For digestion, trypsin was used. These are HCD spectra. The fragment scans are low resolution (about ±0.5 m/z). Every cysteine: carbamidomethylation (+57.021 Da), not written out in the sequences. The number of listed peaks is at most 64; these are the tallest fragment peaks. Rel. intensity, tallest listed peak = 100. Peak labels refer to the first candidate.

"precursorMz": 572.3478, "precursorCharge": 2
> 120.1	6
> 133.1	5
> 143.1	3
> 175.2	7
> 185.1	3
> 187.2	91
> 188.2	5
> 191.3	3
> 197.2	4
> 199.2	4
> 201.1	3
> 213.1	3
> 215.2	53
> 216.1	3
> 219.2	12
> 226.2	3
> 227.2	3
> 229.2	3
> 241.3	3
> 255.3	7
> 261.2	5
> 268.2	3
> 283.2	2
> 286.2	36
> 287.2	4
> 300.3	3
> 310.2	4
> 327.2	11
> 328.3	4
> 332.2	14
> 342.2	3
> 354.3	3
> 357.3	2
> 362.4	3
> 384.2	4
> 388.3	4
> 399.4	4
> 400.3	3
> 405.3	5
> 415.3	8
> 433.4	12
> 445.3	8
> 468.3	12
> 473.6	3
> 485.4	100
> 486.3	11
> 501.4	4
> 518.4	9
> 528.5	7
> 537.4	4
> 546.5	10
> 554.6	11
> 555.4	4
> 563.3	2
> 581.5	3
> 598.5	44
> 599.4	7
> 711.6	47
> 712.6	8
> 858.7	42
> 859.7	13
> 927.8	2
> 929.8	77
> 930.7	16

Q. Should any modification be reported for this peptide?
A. No reportable modification.

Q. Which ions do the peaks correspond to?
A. 120.1 is F immonium; 175.2 is y1; 187.2 is a2; 197.2 is b2-18; 215.2 is b2; 268.2 is b3-18; 286.2 is b3; 388.3 is y4; 405.3 is a4; 415.3 is b4-18; 433.4 is b4; 468.3 is y5-17; 485.4 is y5; 486.3 is y5 isotope; 518.4 is a5; 528.5 is b5-18; 546.5 is b5; 581.5 is y6-17; 598.5 is y6; 599.4 is y6 isotope; 711.6 is y7; 712.6 is y7 isotope; 858.7 is y8; 859.7 is y8 isotope; 929.8 is y9; 930.7 is y9 isotope

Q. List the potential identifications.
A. TLAFLIPAAAR, secure